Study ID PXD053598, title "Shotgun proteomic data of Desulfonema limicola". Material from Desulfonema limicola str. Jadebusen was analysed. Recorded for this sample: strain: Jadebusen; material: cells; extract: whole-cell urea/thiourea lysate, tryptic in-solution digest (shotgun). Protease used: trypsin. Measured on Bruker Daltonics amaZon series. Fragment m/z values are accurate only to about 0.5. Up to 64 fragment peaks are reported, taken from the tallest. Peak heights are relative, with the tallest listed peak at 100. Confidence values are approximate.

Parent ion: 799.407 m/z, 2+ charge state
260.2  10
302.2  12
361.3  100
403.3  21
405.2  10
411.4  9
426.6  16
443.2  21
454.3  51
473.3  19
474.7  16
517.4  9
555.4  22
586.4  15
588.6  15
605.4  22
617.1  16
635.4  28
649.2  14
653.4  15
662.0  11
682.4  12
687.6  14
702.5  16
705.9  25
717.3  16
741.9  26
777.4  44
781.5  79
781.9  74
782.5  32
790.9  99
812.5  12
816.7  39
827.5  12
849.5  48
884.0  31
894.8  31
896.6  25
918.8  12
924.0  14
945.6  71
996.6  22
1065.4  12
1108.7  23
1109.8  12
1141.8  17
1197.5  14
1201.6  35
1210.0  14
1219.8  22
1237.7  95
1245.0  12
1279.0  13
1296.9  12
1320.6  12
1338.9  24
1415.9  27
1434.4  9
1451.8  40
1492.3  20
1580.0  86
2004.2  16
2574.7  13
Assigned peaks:
361.3,y3
1237.7,b11
945.6,y8
1451.8,b13
816.7,y7
635.4,b6-H2O
896.6,b8
1338.9,b12
1108.7,y9
1219.8,b11-H2O
605.4,y10++
473.3,y8++ or b5-NH3
702.5,y6
653.4,b6
649.2,y11++
1296.9,y11
1109.8,y9 iso1
302.2,b3
260.2,y2
Hits:
  STISTYENDLITLK: 0.99
Chemical formula: C70H116N16O26
Calculated monoisotopic mass: 1596.8247 Da
Intensity explained: 35%
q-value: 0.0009
Taxon: Desulfonema limicola
Observed mass: 1596.799 Da